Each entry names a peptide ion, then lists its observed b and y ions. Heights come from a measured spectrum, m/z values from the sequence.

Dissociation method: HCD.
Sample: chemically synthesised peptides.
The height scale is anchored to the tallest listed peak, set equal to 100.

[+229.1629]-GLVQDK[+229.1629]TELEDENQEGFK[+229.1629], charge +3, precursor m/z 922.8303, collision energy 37
287.192	33	b1+
376.276	79	y1+
400.276	55	b2+
499.344	43	b3+
523.344	28	y2+
550.347	23	b6++
580.366	100	y3+
600.871	16	b7++
627.403	23	b4+
665.393	80	b8++
709.408	46	y4+
721.935	29	b9++
742.430	90	b5+
786.456	33	b10++
837.467	19	y5+
843.969	84	b11++
908.491	27	b12++
951.510	24	y6+
965.512	25	b13++
1013.031	29	y13++
1029.541	13	b14++
1070.544	4	y14++
1080.552	32	y7+
1094.063	11	b15++
1099.688	3	b6+
1122.573	5	b16++
1134.573	5	y15++
1184.108	4	y16++
1195.579	16	y8+
1196.108	3	b17++
1200.735	3	b7+
1324.622	9	y9+
1329.778	5	b8+
1437.706	5	y10+
1686.931	3	b11+

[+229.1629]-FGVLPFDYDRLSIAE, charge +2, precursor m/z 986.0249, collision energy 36
148.060	3	y1+
219.098	6	y2+
377.239	31	b1+
434.260	46	b2+
533.328	100	b3+
646.413	80	b4+
688.399	46	y6+
720.380	11	b10++
743.465	1	b5+
776.922	2	b11++
803.426	4	y7+
820.438	8	b12++
876.980	5	b13++
912.498	5	b14++
966.489	45	y8+
1005.561	20	b7+
1081.516	3	y9+
1168.624	1	b8+
1228.584	2	y10+
1283.651	5	b9+
1325.637	26	y11+
1438.721	7	y12+
1439.752	4	b10+
1594.811	4	y14+

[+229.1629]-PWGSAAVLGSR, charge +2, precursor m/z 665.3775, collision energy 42
175.119	100	y1+
262.151	9	y2+
319.172	16	y3+
327.223	5	b1+
432.257	18	y4+
513.302	14	b2+
531.325	9	y5+
570.324	10	b3+
602.362	10	y6+
657.356	25	b4+
673.399	10	y7+
728.393	47	b5+
760.431	7	y8+
799.430	77	b6+
817.453	27	y9+
898.498	26	b7+
1003.532	17	y10+
1011.582	4	b8+
1068.604	2	b9+

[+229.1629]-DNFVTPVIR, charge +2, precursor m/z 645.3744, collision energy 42
175.119	100	y1+
288.203	11	y2+
345.197	41	b1+
387.271	3	y3+
459.240	40	b2+
484.324	26	y4+
585.372	11	y5+
606.308	76	b3+
684.440	9	y6+
705.377	41	b4+
806.425	40	b5+
831.509	6	y7+
903.477	3	b6+
945.552	28	y8+
1002.546	7	b7+
1115.630	4	b8+

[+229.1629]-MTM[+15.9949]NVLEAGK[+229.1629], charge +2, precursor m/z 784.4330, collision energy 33
361.211	71	b1+
376.276	67	y1+
433.297	58	y2+
462.258	36	b2+
504.334	100	y3+
609.294	12	b3+
633.377	56	y4+
723.337	10	b4+
746.461	75	y5+
822.405	22	b5+
845.529	21	y6+
935.489	9	b6+
959.572	22	y7+
1064.532	10	b7+
1135.569	9	b8+
1207.655	12	y9+

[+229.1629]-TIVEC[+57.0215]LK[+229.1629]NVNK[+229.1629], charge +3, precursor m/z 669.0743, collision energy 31
331.218	70	b1+
376.276	37	y1+
444.302	51	b2+
490.319	71	y2+
530.848	41	y5++
543.370	34	b3+
587.390	22	y6++
589.387	33	y3+
651.896	88	b7++
667.405	69	y7++
672.413	41	b4+
703.430	66	y4+
708.918	64	b8++
731.926	62	y8++
758.452	61	b9++
781.460	99	y9++
815.474	44	b10++
832.444	20	b5+
838.003	100	y10++
945.528	18	b6+
1060.688	11	y5+
1173.772	3	y6+
1302.786	3	b7+
1333.803	3	y7+
1416.828	3	b8+
1515.897	3	b9+

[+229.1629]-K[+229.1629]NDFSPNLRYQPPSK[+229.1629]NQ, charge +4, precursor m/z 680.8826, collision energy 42
147.076	8	y1+
261.119	3	y2+
294.218	5	b1++
351.239	5	b2++
401.735	5	y5++
408.753	100	b3++
450.261	11	y6++
482.287	13	b4++
510.965	6	b9+++
525.293	4	y11+++
525.803	29	b5++
565.319	3	b10+++
574.329	1	b6++
587.428	5	b1+
608.005	7	b11+++
618.377	6	y3+
631.351	30	b7++
640.356	4	b12+++
687.893	7	b8++
705.409	6	y4+
765.943	3	b9++
802.462	17	y5+
816.498	9	b3+
835.962	4	y12++
847.475	3	b10++
879.478	2	y13++
899.515	27	y6+
911.504	4	b11++
953.013	5	y14++
963.566	2	b4+
1050.598	4	b5+
1052.073	2	b14++
1190.637	2	y8+

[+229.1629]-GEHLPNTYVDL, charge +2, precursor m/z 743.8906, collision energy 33
132.102	1	y1+
247.129	6	y2+
346.197	2	y3+
382.219	4	b5++
416.234	6	b2+
439.240	25	b6++
489.764	48	b7++
553.293	47	b3+
571.296	32	b8++
620.830	15	b9++
666.377	100	b4+
678.343	28	b10++
821.404	6	y7+
877.473	5	b6+
978.521	2	b7+
1141.584	2	b8+

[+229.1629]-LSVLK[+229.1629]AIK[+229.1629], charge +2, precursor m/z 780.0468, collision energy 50
343.254	53	b1+
376.276	32	y1+
430.286	100	b2+
489.360	14	y2+
500.352	6	b5++
529.355	53	b3+
535.871	1	b6++
560.397	17	y3+
642.439	29	b4+
917.655	4	y4+
999.697	12	b5+
1030.739	2	y5+
1070.734	4	b6+

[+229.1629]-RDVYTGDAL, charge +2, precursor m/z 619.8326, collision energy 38
132.102	9	y1+
203.139	7	y2+
382.219	4	b4++
386.271	2	b1+
432.742	3	b5++
461.253	4	b6++
501.298	6	b2+
518.767	100	b7++
554.285	10	b8++
600.367	2	b3+
763.430	2	b4+
921.499	2	b6+
1036.526	9	b7+
1107.563	1	b8+

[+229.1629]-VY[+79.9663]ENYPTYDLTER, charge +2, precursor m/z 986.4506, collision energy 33
175.119	51	y1+
304.162	8	y2+
329.239	44	b1+
405.209	11	y3+
518.293	100	y4+
572.268	15	b2+
633.320	12	y5+
701.311	17	b3+
796.384	8	y6+
815.354	32	b4+
897.431	4	y7+
978.417	97	b5+
994.484	59	y8+
1075.470	2	b6+
1157.547	14	y9+
1176.518	4	b7+
1271.590	13	y10+
1339.581	2	b8+
1400.633	6	y11+
1454.608	27	b9+
1567.692	3	b10+
1643.662	11	y12+
1797.782	6	b12+

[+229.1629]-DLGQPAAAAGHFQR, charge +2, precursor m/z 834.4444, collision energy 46
175.119	32	y1+
303.178	5	y2+
345.197	100	b1+
450.246	5	y3+
458.281	21	b2+
515.303	32	b3+
587.305	5	y4+
643.361	49	b4+
715.363	4	y6+
740.414	5	b5+
786.401	3	y7+
811.451	11	b6+
857.438	4	y8+
882.488	7	b7+
928.475	3	y9+
953.525	4	b8+
1024.562	3	b9+
1025.528	10	y10+
1081.584	3	b10+
1210.608	2	y12+
1323.692	5	y13+

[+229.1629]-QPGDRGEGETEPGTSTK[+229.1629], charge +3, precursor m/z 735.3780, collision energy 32
358.229	89	b1+
376.276	30	y1+
392.219	9	b5++
410.242	18	y6++
420.730	1	b6++
455.282	2	b2+
477.323	23	y2+
485.251	14	b7++
512.303	4	b3+
513.762	4	b8++
564.355	33	y3+
578.283	20	b9++
618.319	1	y10++
627.330	24	b4+
628.807	10	b10++
665.403	16	y4+
693.328	37	b11++
722.425	31	y5+
741.855	3	b12++
770.365	7	b13++
783.431	2	b5+
789.402	27	y13++
819.477	100	y6+
820.889	5	b14++
840.453	1	b6+
846.916	4	y14++
864.405	4	b15++
875.426	3	y15++
914.929	9	b16++
923.953	72	y16++
948.520	7	y7+
969.495	3	b7+
1026.517	6	b8+
1049.568	9	y8+
1155.559	6	b9+
1235.632	7	y10+
1256.607	4	b10+
1385.649	15	b11+
1421.696	8	y12+
1539.724	2	b13+
1846.898	2	y16+